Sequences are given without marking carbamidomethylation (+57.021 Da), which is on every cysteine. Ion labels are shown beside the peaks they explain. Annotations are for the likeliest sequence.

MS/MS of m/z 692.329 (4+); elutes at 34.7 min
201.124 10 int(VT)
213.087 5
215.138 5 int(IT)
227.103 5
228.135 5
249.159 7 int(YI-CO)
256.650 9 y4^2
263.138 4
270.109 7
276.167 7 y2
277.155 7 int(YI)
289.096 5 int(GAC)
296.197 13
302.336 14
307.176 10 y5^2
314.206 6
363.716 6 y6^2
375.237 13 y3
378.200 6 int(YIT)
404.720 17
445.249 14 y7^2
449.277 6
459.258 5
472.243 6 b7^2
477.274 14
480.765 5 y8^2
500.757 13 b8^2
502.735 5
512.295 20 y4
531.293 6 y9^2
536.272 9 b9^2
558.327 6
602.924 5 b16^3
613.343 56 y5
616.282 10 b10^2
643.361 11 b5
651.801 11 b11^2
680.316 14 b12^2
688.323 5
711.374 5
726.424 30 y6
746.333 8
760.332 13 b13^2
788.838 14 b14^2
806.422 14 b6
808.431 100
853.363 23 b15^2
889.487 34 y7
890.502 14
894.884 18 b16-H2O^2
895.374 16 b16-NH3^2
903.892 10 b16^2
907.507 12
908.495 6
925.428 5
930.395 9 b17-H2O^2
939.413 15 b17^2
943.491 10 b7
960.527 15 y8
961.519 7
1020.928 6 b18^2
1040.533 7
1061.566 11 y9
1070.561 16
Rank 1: RPLFEYHGACAGCGETAYITHVTR (very strong, 99%)
Mods: only the fixed ones; Elemental formula: C120H180N36O36S2; Theoretical neutral mass: 2765.2802 Da; Intensity explained: 63%; Cleavages seen: 18 of 23; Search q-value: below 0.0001; Source protein: Pyruvate dehydrogenase (Ferredoxin/flavodoxin-dependent) (QR46_1014, A0A132NY12); Taxon: Giardia duodenalis; Measured neutral mass: 2765.287 Da

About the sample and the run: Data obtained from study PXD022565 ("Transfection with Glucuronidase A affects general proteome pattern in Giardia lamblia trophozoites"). The specimen is from Giardia duodenalis assemblage B. Sample conditions: strain: WBC6; material: trophozoites; genotype: wild type (untransfected); medium: modified TYI-S-33. The enzyme used for digestion was trypsin. The mass spectrometer used was Q Exactive HF, with HCD as the fragmentation method.